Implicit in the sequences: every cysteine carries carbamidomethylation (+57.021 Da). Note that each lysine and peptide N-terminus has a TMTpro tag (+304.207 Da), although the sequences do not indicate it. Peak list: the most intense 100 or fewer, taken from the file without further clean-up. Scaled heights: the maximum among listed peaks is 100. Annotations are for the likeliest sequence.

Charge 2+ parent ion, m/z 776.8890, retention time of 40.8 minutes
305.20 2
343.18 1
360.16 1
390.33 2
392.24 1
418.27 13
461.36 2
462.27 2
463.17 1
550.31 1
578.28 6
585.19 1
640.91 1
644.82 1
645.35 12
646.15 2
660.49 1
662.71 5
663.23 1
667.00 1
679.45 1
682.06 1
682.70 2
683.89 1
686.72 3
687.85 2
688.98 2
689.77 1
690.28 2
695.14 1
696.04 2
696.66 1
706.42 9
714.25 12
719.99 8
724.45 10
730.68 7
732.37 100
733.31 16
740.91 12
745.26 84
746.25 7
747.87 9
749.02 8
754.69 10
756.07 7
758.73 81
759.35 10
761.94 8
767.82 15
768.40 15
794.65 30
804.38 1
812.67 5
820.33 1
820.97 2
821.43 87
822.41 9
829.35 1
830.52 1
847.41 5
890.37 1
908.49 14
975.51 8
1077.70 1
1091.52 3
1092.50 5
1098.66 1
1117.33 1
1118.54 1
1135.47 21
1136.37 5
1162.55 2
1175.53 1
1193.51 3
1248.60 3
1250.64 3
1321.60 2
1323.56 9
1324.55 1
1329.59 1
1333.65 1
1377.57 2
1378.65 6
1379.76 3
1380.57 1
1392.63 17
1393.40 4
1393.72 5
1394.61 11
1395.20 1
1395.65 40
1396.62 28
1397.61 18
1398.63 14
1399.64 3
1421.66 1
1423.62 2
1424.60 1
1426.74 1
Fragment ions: 645.35 is y6 | 732.37 is y7 | 847.41 is y8 | 975.51 is y9 | 1135.47 is y10 | 418.27 is b1 | 578.28 is b2 | 706.42 is b3 | 821.43 is b4 | 908.49 is b5 | 1092.50 is b7 | 1193.51 is b8 | 1250.64 is b9 | 1378.65 is b10 | 390.33 is a1 | 767.82 is prec-18^2 | 733.31 is y7 13C | 822.41 is b4 13C | 1136.37 is y10 13C | 1379.76 is b10 13C
Interpretation: LCQDSPSTGQR, probability 99%
Elemental formula: C56[13C]7H106N18[15N]2O23S
Mass error: -0.1 ppm
Cleavages seen: 9 of 10
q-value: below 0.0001
Source protein: DUF2975 domain-containing protein (KY5_8036, A0A291QNF1)
Location: 70-80
Organism: Streptomyces formicae
Observed mass: 1551.763 Da

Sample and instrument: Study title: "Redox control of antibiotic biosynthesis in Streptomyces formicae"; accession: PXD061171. The sample was sourced from Streptomyces formicae. Conditions of this sample: material: whole-cell biomass; medium: SFM agar; time: 5 days growth. Proteins were digested with trypsin. Data were collected with CID fragmentation on Orbitrap Eclipse. Low-resolution MS/MS; allow 0.5 m/z on fragment masses.